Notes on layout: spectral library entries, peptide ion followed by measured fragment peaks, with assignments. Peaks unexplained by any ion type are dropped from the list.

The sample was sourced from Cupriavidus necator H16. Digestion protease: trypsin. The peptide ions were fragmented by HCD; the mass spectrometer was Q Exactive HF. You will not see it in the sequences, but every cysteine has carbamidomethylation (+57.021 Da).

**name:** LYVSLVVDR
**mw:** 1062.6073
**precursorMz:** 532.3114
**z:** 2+
Peak m/z|norm. int.|ion
86.097|1.00|imm(L/I)
136.076|0.66|imm(Y)
158.092|0.04|y1-NH3
173.129|0.04|SL-CO internal
175.119|0.51|y1
185.165|0.06|LV-CO internal
187.108|0.06|VS internal
201.124|0.05|SL internal
213.160|0.04|LV internal
235.144|0.08|YV-CO internal
249.160|0.93|a2
263.140|0.04|YV internal
277.155|0.64|b2
282.181|0.04|VSL-H2O internal
290.146|0.03|y2
300.192|0.05|VSL internal
372.189|0.03|y3-NH3
376.223|0.03|b3
389.215|0.10|y3
488.283|0.21|y4
601.367|0.16|y5
688.399|0.69|y6
787.468|0.72|y7
950.533|0.08|y8
Estimated probability: 99%